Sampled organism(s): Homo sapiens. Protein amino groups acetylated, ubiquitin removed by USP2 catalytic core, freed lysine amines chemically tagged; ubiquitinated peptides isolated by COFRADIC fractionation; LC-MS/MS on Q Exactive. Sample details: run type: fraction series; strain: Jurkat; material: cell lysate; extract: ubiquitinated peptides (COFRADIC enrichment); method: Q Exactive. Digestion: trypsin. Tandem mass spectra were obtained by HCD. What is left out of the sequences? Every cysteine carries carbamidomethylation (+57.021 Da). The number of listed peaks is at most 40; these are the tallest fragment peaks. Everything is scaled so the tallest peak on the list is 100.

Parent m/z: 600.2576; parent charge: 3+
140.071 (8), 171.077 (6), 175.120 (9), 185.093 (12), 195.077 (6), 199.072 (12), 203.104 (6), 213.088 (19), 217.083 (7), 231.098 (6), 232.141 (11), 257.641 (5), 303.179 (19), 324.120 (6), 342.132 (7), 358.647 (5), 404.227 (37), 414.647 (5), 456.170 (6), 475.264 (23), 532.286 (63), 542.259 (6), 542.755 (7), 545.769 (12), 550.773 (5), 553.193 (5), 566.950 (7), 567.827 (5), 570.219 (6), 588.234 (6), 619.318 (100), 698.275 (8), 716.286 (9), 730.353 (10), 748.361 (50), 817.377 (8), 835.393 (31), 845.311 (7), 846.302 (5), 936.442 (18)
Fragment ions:
m/z 175.120: y1 +R
m/z 232.141: y2 +G
m/z 303.179: y3 +A
m/z 404.227: y4 +T
m/z 475.264: y5 +A
m/z 532.286: y6 +G
m/z 619.318: y7 +S
m/z 748.361: y8 +E
m/z 835.393: y9 +S
m/z 936.442: y10 +T
m/z 231.098: b2 +ET
m/z 588.234: b5 +ENN
m/z 716.286: b6 +Q
m/z 257.641: y6-H2O(2+)
m/z 730.353: y8-H2O
m/z 817.377: y9-H2O
m/z 213.088: b2-H2O
m/z 342.132: b3-H2O
m/z 456.170: b4-H2O
m/z 570.219: b5-H2O
m/z 698.275: b6-H2O
m/z 845.311: b7-H2O
m/z 846.302: b7-NH3
m/z 203.104: a2
m/z 199.072: internal SE-H2O
m/z 217.083: internal SE
Peptide: ETENNQM[Oxidation]TSESGATAGR (prob. 99%)
Formula: C67H111N23O33S
Calculated mass: 1797.7435 Da
Protein: E3 ubiquitin-protein ligase Praja-2 (PJA2, O43164)
Position in protein: 388-404
Organism: Homo sapiens
Measured neutral mass: 1797.751 Da
Order not fixed by the main ion series: E1-T2, E3-N5